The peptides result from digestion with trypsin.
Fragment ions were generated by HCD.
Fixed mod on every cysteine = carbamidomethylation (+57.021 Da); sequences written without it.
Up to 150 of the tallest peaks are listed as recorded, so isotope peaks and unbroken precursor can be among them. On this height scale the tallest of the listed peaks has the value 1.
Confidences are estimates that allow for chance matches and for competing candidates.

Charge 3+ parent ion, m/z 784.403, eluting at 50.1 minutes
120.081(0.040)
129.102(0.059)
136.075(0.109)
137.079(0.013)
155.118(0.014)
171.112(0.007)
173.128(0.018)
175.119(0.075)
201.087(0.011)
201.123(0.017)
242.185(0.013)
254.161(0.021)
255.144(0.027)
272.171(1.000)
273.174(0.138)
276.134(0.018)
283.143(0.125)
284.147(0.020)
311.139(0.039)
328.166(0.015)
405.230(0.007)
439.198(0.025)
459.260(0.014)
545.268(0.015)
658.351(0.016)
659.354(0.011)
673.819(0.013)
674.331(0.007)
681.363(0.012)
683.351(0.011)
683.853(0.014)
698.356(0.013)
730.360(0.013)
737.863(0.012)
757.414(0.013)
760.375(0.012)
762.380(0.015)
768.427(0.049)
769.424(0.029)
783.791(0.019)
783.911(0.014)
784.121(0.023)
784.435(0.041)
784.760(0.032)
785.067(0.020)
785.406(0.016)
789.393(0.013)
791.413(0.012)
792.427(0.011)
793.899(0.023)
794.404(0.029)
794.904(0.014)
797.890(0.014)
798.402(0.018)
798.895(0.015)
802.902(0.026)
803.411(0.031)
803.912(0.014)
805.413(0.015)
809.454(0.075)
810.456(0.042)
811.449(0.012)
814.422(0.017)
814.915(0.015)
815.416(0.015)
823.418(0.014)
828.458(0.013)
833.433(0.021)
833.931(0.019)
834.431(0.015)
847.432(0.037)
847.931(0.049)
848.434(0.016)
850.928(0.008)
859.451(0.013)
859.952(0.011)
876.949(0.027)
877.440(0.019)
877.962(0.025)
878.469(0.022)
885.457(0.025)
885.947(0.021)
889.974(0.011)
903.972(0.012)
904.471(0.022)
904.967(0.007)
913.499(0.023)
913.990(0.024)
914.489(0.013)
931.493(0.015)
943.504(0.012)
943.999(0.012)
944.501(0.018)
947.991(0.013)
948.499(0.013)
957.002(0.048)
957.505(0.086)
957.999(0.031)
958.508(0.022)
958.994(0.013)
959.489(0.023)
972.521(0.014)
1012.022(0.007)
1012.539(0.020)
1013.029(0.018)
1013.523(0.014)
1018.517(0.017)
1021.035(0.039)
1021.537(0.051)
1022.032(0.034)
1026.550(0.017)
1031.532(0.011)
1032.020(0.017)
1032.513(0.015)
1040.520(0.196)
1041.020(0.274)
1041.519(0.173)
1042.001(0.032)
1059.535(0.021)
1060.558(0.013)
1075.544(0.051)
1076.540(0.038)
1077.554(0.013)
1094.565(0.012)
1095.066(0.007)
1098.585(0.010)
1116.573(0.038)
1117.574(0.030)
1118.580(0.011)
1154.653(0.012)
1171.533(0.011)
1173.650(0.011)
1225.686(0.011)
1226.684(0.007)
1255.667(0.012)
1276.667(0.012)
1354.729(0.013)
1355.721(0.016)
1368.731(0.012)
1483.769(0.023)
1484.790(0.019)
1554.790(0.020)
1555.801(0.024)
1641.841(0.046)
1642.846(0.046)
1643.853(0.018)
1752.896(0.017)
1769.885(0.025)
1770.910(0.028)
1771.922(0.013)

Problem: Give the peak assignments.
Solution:
175.119 y1
272.171 y2
545.268 y5
658.351 y6
757.414 y7
828.458 y8
957.505 y9
913.499 y17++
957.002 y18++
1021.035 y19++
1094.565 y20++
311.139 b2
439.198 b3
762.380 b13++
797.890 b14++
847.432 b15++
903.972 b16++
1040.520 b19++
254.161 y2-H2O
255.144 y2-NH3
947.991 y18-H2O++
1012.022 y19-H2O++
283.143 a2
171.112 internal AV
173.128 internal LS-CO
201.087 internal AE
201.123 internal LS
276.134 internal FQ
120.081 immonium F
136.075 immonium Y
137.079 immonium Y iso1
273.174 y2 iso1
284.147 a2 iso1
659.354 y6 iso1
847.931 b15++ iso1
848.434 b15++ iso2
904.471 b16++ iso1
904.967 b16++ iso2
948.499 y18-H2O++ iso1
958.508 y9 iso1
1021.537 y19++ iso1
1022.032 y19++ iso2
1041.020 b19++ iso1
1041.519 b19++ iso2
1095.066 y20++ iso1

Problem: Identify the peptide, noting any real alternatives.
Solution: YFQSAEEAKRAIEAVLSADPR
Certainty: confident

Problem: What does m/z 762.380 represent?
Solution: That peak, m/z 762.380, is b13++: the first 13 residues (YFQSAEEAKRAIE), charge 2+.

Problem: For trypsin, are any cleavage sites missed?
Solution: After K9 and R10; 2 in total.

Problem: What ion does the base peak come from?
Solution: m/z 272.171 is labelled y2, which refers to the last 2 residues (PR), charge 1+.

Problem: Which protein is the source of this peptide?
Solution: tRNA (adenine(37)-N6)-methyltransferase (TRMO, Q9BU70), residues 364 to 384.